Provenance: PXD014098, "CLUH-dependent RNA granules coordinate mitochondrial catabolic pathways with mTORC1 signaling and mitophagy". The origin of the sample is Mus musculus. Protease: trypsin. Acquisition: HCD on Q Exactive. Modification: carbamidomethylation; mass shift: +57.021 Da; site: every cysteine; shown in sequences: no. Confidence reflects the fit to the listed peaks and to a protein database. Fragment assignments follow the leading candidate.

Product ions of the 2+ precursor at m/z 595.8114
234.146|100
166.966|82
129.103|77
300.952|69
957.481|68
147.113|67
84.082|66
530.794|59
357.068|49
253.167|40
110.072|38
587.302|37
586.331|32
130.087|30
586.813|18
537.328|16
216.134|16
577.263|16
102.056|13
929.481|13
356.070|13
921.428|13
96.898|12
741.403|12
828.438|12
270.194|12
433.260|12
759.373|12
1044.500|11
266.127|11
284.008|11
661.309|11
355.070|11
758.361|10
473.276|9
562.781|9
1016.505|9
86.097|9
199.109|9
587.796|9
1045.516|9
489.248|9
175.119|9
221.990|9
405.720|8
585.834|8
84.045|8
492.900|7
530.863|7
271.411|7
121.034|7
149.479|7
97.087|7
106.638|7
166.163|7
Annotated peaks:
* 147.113 = y1 +K
* 234.146 = y2 +S
* 661.309 = y6
* 758.361 = y7 +P
* 921.428 = y8 +Y
* 270.194 = b2 +LR
* 433.260 = b3 +Y
* 741.403 = b6 +PPN
* 828.438 = b7 +S
* 957.481 = b8 +E
* 1044.500 = b9 +S
* 129.103 = y1-H2O
* 130.087 = y1-NH3
* 216.134 = y2-H2O
* 253.167 = b2-NH3
* 405.720 = b7-H2O 2+
* 929.481 = a8
* 586.813 = precursor-H2O 2+
* 587.302 = precursor-NH3 2+
* 84.045 = immonium E-H2O
* 84.082 = immonium K-NH3
* 86.097 = immonium L/I
* 102.056 = immonium E
Matches:
1) LRYPPNSESK	confident, 99%
Chemical formula: C52H83N15O17 | Mass error: -0.7 ppm | Intensity explained: 54% | Backbone bonds with an ion: 7 of 9 | Measured neutral mass: 1189.608 Da